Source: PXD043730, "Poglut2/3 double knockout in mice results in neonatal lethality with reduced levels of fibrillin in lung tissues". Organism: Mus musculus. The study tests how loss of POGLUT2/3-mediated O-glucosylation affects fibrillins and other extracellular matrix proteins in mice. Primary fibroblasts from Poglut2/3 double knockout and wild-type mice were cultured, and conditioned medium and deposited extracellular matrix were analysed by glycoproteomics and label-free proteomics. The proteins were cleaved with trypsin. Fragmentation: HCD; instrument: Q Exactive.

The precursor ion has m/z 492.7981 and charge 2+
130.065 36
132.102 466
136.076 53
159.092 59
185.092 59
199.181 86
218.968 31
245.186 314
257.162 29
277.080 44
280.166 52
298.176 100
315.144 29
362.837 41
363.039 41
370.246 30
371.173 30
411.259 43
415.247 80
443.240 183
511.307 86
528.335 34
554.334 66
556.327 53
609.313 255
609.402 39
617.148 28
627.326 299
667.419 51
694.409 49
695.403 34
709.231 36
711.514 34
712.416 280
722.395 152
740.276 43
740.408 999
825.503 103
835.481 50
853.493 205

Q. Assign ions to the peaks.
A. y1 +L (132.102), y2 +L (245.186), b3 +KGA (257.162), b4 +W (443.240), b6 +PS (627.326), b7 +I (740.408), b8 +L (853.493), b6-H2O (609.313), b7-H2O (722.395), b8-H2O (835.481), a4 (415.247), a7 (712.416), a8 (825.503), internal PS (185.092), internal PSI-H2O (280.166), internal PSI (298.176), internal GAW (315.144), internal WPS (371.173), internal PSIL (411.259), immonium W (159.092)

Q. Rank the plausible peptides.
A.
  KGAWPSILL, firm, 99%